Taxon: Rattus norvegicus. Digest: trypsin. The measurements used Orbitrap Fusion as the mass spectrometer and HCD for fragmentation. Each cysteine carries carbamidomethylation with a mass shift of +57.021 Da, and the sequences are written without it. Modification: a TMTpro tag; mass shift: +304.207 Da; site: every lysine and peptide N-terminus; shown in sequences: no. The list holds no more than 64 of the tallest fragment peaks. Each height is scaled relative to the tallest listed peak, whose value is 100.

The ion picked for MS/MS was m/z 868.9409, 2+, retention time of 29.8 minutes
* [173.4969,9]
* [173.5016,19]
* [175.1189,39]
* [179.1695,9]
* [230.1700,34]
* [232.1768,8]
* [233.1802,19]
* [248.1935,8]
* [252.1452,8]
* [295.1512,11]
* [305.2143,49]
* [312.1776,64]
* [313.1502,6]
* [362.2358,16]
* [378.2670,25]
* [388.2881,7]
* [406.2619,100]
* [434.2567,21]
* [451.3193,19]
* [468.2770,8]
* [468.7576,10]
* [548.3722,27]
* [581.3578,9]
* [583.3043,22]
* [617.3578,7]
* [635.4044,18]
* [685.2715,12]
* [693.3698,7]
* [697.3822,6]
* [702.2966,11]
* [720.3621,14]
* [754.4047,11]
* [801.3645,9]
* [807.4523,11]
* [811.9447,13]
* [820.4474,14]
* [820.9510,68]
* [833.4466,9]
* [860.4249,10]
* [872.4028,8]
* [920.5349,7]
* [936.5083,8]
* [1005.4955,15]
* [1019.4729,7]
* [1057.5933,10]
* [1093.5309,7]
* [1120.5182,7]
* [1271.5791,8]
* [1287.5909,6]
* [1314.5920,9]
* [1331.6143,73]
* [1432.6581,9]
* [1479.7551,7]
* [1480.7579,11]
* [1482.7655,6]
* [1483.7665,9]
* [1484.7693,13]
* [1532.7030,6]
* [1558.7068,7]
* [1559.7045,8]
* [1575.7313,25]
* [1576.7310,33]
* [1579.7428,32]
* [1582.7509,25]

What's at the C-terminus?
Arginine, written R.

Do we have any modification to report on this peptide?
The answer is no.

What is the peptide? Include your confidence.
TPNTFAVCTEHR - 0.99

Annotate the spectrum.
y_1+ 175.1189, y_2+ 312.1776, y_5+ 702.2966, y_6+ 801.3645, y_7+ 872.4028, y_8+ 1019.4729, y_9+ 1120.5182, y_11+ 1331.6143, b_1+ 406.2619, b_3+ 617.3578, b_6+ 936.5083, y_2-NH3+ 295.1512, y_5-NH3+ 685.2715, y_11-NH3+ 1314.5920, a_1+ 378.2670, precursor-NH3++ 860.4249, PNT internal 313.1502, intact tag 305.2143